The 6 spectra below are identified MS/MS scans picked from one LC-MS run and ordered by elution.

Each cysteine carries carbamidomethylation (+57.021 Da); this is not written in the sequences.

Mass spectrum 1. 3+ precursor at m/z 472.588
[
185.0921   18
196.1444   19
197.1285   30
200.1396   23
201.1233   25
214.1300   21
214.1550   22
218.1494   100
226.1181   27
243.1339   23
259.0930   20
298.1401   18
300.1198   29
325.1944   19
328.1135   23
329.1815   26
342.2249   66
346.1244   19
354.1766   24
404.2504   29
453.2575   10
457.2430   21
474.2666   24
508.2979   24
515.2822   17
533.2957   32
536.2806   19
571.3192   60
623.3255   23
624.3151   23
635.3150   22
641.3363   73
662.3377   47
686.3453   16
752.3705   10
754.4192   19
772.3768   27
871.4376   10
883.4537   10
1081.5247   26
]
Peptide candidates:
1) RGKPSDLEESVAK, probability 99%
Backbone bonds with an ion: 7 of 12
Identified fragments: y2 at 218.1494 | b6 at 641.3363 | b3 at 342.2249 | y6 at 662.3377 | y5 at 533.2957 | internal PSD at 300.1198 | y4 at 404.2504 | b10-H2O at 1081.5247 | y2-NH3 at 201.1233 | b5-H2O at 508.2979 | b6-NH3 at 624.3151 | y2-H2O at 200.1396 | internal LE at 243.1339 | internal EES-H2O at 328.1135 | b6-H2O at 623.3255 | b2 at 214.1300 | internal EE at 259.0930 | internal EES at 346.1244 | b3-NH3 at 325.1944 | b7 at 754.4192 | internal PS at 185.0921 | y5-H2O at 515.2822 | b8 at 883.4537

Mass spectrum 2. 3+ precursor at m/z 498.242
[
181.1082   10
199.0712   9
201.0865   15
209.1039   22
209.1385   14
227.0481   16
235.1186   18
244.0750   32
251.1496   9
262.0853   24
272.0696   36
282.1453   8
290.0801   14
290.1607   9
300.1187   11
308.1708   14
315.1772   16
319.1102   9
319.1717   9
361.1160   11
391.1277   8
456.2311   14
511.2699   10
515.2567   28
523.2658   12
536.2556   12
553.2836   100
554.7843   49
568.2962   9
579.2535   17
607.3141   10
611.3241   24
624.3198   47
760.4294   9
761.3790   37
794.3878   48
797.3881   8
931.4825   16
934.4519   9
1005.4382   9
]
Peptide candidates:
1) [Gln->pyro-Glu]-QCLSARPEQQHR, probability 90%
Backbone bonds with an ion: 5 of 11
Identified fragments: y9++ at 554.7843 | y6 at 794.3878 | b2 at 272.0696 | a2 at 244.0750 | y10++ at 611.3241 | internal SAR at 315.1772 | y8++ at 511.2699 | y4 at 568.2962
Likely co-fragmented peptide: TCEAVGIHAPHSGR, charge 3, m/z 497.91; its peaks: b2 at 262.0853 | y3 at 319.1717 | b3 at 391.1277 | y4 at 456.2311 | y5 at 553.2836 | y6 at 624.3198 | y7 at 761.3790 | y9 at 931.4825

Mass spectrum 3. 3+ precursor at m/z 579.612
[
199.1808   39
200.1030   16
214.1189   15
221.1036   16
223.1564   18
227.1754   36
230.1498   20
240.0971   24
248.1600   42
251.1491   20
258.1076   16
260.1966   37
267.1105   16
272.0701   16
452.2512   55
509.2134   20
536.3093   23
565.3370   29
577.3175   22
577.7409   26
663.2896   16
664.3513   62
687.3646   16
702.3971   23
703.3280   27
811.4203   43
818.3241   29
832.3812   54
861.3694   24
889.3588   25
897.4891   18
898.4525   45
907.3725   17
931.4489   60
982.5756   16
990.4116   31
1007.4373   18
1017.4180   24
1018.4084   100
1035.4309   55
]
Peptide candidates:
1) QCFRENAEHIGFTK, probability 90%
Backbone bonds with an ion: 4 of 13
Identified fragments: b8-NH3 at 1018.4084 | b8 at 1035.4309 | y4 at 452.2512 | y2 at 248.1600 | y5 at 565.3370 | b6-NH3 at 818.3241 | b9-H2O++ at 577.7409 | b7-NH3 at 889.3588 | b8-H2O at 1017.4180 | y6 at 702.3971 | b8-H2O++ at 509.2134 | y2-H2O at 230.1498 | a8 at 1007.4373 | b2-NH3 at 272.0701 | b11-NH3++ at 663.2896
Likely co-fragmented peptide: TGTSFSSTELK, charge 2, m/z 579.29; its peaks: y2 at 260.1966 | y5 at 577.3175 | y6 at 664.3513 | y7 at 811.4203 | y8 at 898.4525

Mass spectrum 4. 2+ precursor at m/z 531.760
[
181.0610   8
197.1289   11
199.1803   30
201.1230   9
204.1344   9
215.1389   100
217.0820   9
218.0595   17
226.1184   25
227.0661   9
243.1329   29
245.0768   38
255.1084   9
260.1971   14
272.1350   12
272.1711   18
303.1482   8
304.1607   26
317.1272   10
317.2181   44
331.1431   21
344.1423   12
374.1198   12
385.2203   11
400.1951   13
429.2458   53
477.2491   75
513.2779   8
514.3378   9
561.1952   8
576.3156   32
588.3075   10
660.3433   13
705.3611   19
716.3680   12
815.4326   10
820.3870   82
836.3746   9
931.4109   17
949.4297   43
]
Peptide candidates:
1) LEDEVCGLK, probability 99%
Backbone bonds with an ion: 7 of 8
Identified fragments: a2 at 215.1389 | y7 at 820.3870 | y4 at 477.2491 | y3 at 317.2181 | y8 at 949.4297 | internal ED at 245.0768 | y5 at 576.3156 | b2 at 243.1329 | internal CGL at 331.1431 | y6 at 705.3611 | internal CG at 218.0595 | y8-H2O at 931.4109 | y2 at 260.1971 | internal DEV at 344.1423 | internal EDE at 374.1198 | internal VCG at 317.1272 | internal ED-CO at 217.0820 | internal ED-H2O at 227.0661

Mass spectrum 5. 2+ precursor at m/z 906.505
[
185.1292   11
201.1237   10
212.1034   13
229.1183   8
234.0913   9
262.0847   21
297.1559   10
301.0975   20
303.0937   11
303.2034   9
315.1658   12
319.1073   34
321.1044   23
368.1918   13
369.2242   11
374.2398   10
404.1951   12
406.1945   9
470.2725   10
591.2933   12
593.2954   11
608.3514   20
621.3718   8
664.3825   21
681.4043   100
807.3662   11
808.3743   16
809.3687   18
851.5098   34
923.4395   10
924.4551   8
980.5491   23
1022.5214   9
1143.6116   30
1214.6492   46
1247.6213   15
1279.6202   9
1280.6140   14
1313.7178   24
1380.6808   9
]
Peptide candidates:
1) ALNSLVAYEGIPPNVVR, probability 90%
Backbone bonds with an ion: 7 of 16
Identified fragments: y6 at 681.4043 | y11 at 1214.6492 | y8 at 851.5098 | y10 at 1143.6116 | y12 at 1313.7178 | y9 at 980.5491 | y6-NH3 at 664.3825 | b4-H2O at 368.1918 | internal PN at 212.1034 | internal LNS at 315.1658 | b2 at 185.1292 | internal LNS-H2O at 297.1559 | internal SL at 201.1237 | y4-NH3 at 470.2725

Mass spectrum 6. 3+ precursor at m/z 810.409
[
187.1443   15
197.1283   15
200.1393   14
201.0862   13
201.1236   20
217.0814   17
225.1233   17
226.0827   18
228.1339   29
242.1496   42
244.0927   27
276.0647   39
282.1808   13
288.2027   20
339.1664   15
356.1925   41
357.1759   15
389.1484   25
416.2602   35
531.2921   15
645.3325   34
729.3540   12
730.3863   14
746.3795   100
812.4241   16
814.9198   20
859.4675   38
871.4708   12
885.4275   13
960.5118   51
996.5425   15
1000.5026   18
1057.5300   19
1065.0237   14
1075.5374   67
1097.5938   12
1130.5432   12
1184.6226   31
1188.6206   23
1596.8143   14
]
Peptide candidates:
1) LQNISEAELNELDTLTNDQLR, probability 99%
Backbone bonds with an ion: 12 of 20
Identified fragments: y6 at 746.3795 | y9 at 1075.5374 | y8 at 960.5118 | b2 at 242.1496 | b3 at 356.1925 | y7 at 859.4675 | y3 at 416.2602 | y5 at 645.3325 | internal NI at 228.1339 | internal NE at 244.0927 | y10 at 1188.6206 | y2 at 288.2027 | internal IS at 201.1236 | y9-H2O at 1057.5300 | internal NE-H2O at 226.0827 | internal SE at 217.0814 | b2-NH3 at 225.1233 | internal ELN at 357.1759 | y4 at 531.2921 | b3-NH3 at 339.1664 | internal NI-CO at 200.1393 | b8 at 885.4275 | internal EA at 201.0862 | y6-NH3 at 729.3540

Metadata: Organism(s): Leishmania mexicana MHOM/GT/2001/U1103. The study asks how loss of the axonemal protein CFAP44 changes the protein composition of the Leishmania mexicana flagellar axoneme. Flagellar skeletons were purified from CFAP44 knockout promastigotes and the parental Cas9 T7 line and compared by label-free quantitative proteomics. Recorded for this sample: strain: MHOM/GT/2001/U1103 Cas9 T7; material: flagellar skeletons (axonemes) of promastigotes; genotype: parental (Cas9 T7); extract: detergent- and salt-insoluble flagellar skeleton fraction. Digested with trypsin. Tandem mass spectra were obtained on Q Exactive by means of HCD fragmentation.